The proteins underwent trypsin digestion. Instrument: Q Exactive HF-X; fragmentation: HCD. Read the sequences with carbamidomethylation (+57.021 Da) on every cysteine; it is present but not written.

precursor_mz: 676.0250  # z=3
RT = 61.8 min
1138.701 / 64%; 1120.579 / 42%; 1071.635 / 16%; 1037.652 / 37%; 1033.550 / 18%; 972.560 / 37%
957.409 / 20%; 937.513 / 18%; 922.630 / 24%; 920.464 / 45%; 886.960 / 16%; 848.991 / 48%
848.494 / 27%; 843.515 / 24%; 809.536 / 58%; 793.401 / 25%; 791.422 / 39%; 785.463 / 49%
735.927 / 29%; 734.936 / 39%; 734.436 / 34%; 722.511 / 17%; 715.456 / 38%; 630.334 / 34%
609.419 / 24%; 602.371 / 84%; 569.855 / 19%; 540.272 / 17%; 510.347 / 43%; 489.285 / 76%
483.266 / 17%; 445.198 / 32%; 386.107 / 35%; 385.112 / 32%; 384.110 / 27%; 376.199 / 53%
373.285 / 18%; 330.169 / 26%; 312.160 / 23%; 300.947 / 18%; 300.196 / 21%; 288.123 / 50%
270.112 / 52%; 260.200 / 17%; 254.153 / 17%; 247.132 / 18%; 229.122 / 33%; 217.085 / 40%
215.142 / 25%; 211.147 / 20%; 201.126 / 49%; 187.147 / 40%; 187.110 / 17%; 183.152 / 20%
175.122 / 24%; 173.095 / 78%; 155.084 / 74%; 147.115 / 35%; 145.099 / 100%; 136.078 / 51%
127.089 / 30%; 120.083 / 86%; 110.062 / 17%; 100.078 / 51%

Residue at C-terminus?
It is arginine (R).

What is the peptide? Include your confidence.
1) PGVTQFYLSLEDELMKR (high, 99%)

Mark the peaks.
m/z 175.122: y1
m/z 791.422: y6
m/z 920.464: y7
m/z 1033.550: y8
m/z 1120.579: y9
m/z 886.960: y14++
m/z 155.084: b2
m/z 254.153: b3
m/z 483.266: b5
m/z 630.334: b6
m/z 793.401: b7
m/z 127.089: a2
m/z 312.160: int SLE-H2O
m/z 330.169: int SLE
m/z 445.198: int SLED
m/z 120.083: Imm-F
m/z 136.078: Imm-Y

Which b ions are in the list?
b2, b3, b5, b6 and b7.

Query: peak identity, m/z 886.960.
m/z 886.960 = y14++; the last 14 residues (TQFYLSLEDELMKR), charge 2+.

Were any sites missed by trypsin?
Total missed: 1 (after K16).

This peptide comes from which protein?
Protein translocase subunit SecA (secA, A0A2R7ZY25, Carnobacterium divergens), residues 532 to 548; the same sequence is also encoded elsewhere (other genes: 1).